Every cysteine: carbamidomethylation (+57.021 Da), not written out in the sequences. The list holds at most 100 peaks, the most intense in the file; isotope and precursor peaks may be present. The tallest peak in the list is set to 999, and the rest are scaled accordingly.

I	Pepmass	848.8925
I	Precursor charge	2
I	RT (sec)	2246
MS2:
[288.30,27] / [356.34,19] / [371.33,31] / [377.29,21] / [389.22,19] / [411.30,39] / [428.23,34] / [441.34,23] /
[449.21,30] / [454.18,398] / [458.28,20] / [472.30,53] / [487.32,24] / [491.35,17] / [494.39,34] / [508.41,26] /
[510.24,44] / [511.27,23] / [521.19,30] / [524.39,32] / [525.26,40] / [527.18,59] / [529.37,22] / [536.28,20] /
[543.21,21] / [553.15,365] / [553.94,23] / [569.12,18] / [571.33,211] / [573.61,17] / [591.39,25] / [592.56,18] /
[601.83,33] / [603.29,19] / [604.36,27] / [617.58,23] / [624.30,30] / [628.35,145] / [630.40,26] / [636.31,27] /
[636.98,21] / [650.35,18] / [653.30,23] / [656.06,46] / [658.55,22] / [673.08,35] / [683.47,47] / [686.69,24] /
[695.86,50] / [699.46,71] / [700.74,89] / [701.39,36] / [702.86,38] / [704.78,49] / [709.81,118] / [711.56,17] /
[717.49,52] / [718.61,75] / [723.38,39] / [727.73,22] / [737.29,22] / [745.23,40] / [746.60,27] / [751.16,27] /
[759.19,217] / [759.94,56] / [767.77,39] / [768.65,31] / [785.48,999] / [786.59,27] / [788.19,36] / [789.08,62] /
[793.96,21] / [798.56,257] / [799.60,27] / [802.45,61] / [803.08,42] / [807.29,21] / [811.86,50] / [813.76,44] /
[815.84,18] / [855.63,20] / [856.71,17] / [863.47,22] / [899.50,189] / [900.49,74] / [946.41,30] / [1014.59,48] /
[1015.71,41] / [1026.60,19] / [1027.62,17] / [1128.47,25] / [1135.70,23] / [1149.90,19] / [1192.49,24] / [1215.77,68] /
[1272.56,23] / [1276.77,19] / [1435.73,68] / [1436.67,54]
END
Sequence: GIAGREDVTDNSGYVSG
How sure: secure, 99%
Alternatives: n/a
Molecular formula: C69H109N21O29
Monoisotopic mass: 1695.7700 Da
Backbone bonds with an ion: 5 of 16
Protein match: Tubulin polymerization promoting protein family member 2 (TPPP2, A0A8D0QLY7)
Protein positions: 142-158
Neutral mass: 1695.770 Da
Cleavage: one end was not made by the enzyme
What each peak is:
- y7, 683.47
- b7, 699.46
- b15-18^2, 759.19
- b8, 798.56
- b8 M+1, 799.60
- y9, 899.50
- y9 M+1, 900.49
- b10, 1014.59
- b12, 1215.77
- b14, 1435.73
- b14 M+1, 1436.67

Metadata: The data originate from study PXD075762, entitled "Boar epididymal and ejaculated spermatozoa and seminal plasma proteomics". Sample source (organism): Sus scrofa domesticus. Sample details: strain: Pietrain; material: epididymal spermatozoa; health: mature fertile; fraction: gel band 16; extract: SDS extraction, SDS-PAGE in-gel tryptic digest. The peptides result from digestion with trypsin. The instrument was LTQ Orbitrap Velos, and the fragmentation method was CID. Expect fragment mass errors of up to 0.5 m/z.